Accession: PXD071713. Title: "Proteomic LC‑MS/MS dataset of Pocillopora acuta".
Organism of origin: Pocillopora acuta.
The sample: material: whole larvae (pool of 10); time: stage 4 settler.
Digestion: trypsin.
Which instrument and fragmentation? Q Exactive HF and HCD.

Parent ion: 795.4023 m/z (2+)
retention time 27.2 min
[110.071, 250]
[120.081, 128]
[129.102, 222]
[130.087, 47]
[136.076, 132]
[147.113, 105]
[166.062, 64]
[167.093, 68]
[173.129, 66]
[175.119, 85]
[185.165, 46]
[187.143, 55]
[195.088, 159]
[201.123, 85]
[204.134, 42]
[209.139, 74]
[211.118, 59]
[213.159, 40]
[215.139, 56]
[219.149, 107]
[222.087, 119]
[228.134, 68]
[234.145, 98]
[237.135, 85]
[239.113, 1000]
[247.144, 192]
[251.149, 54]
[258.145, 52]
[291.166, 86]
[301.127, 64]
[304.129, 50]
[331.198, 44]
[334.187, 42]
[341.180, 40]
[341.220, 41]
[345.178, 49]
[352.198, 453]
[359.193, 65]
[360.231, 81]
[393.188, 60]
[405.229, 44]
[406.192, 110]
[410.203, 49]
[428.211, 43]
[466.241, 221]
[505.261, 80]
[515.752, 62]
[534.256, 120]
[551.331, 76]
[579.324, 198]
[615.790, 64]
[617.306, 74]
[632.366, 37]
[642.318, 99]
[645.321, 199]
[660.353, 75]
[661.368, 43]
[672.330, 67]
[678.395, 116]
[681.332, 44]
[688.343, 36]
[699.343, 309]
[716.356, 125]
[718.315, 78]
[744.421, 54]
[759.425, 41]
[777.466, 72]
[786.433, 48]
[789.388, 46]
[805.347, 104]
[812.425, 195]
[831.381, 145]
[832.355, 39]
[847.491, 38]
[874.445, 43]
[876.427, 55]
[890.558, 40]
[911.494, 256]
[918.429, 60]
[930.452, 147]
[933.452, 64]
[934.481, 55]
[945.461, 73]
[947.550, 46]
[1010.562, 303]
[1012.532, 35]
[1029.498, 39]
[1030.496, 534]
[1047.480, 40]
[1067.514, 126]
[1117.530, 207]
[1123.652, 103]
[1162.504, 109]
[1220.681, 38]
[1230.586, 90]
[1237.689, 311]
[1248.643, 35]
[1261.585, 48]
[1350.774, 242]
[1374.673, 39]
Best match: FVIYHVDAPGQESK (firm, 99%)
PTMs: none
Formula: C73H108N18O22
Matched intensity: 24%
Bond coverage: 9 of 13
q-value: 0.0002
Residues whose order the peaks leave open: F1-V2, P9-E12
Identified fragments:
* 110.071 = Imm-H
* 120.081 = Imm-F
* 129.102 = y1-H2O
* 130.087 = y1-NH3
* 136.076 = Imm-Y
* 147.113 = y1
* 219.149 = a2
* 234.145 = y2
* 247.144 = b2
* 345.178 = y3-H2O
* 360.231 = b3
* 534.256 = y10 2+
* 615.790 = y11 2+
* 645.321 = y6
* 660.353 = b5
* 672.330 = y12 2+
* 716.356 = y7
* 759.425 = b6
* 831.381 = y8
* 874.445 = b7
* 930.452 = y9
* 1067.514 = y10
* 1230.586 = y11